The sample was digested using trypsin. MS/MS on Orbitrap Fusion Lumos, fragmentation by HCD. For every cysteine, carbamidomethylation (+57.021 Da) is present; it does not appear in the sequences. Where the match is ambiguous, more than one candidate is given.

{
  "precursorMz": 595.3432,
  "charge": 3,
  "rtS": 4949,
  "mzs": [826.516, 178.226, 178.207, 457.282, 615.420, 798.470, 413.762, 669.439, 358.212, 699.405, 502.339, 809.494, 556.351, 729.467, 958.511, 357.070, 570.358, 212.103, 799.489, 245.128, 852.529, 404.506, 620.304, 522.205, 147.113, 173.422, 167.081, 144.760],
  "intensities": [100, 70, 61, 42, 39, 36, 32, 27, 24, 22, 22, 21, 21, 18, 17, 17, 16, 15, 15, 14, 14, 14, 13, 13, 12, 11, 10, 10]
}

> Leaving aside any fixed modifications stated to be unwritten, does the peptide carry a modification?
Yes: a diglycine remnant of ubiquitin on K12.

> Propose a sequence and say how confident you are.
VPFLVLECPNLK(gg)LK
Estimated probability: 98%

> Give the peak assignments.
y1: 147.113
y3: 502.339
y4: 615.420
y5: 729.467
y6: 826.516
y6(2+): 413.762
b4: 457.282
b5: 556.351
b6: 669.439
b7: 798.470
b8: 958.511
y6-NH3: 809.494
internal PN: 212.103
internal PF: 245.128
internal PFL: 358.212
internal PFLVLE: 699.405